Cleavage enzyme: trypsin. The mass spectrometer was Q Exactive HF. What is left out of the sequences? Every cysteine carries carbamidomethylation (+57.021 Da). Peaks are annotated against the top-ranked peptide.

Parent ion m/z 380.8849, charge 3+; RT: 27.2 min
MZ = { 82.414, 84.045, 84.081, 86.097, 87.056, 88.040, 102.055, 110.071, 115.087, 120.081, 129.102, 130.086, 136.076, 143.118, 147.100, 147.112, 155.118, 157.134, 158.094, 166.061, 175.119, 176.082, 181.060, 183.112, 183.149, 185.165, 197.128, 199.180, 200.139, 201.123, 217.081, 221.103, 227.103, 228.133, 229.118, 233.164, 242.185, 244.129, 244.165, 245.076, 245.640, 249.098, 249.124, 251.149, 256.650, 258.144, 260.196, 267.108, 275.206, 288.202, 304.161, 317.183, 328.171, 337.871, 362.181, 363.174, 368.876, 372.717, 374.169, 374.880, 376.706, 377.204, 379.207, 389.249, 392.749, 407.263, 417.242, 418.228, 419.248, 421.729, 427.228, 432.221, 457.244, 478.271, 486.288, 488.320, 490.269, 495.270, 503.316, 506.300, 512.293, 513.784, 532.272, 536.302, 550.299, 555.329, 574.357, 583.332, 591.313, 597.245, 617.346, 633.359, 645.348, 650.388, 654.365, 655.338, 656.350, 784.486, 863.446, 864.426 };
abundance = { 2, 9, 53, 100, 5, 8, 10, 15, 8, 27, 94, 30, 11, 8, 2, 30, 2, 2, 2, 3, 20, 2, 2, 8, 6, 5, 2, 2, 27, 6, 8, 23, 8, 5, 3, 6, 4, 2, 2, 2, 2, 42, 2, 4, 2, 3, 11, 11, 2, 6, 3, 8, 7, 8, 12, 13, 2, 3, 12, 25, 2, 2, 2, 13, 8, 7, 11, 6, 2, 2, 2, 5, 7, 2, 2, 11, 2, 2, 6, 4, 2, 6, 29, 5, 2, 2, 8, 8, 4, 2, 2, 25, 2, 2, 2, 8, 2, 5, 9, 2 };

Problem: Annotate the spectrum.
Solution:
- y1, 147.112
- y2, 260.196
- y3, 407.263
- y4, 536.302
- y5, 633.359
- y5++, 317.183
- y8++, 506.300
- y8+++, 337.871
- b2, 267.108
- y1-H2O, 129.102
- y1-NH3, 130.086
- y2-H2O, 242.185
- y6-NH3++, 372.717
- b2-H2O, 249.098
- b3-H2O, 362.181
- b4-H2O, 490.269
- b4-H2O++, 245.640
- b7-H2O, 863.446
- b7-NH3, 864.426
- b7-H2O++, 432.221
- a1, 102.055
- precursor-H2O+++, 374.880
- internal-PEF, 374.169
- Imm-E-H2O, 84.045
- Imm-K-NH3, 84.081
- Imm-L/I, 86.097
- Imm-H, 110.071
- Imm-F, 120.081

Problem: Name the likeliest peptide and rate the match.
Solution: EHLKPEFIK
Estimated confidence: 0.99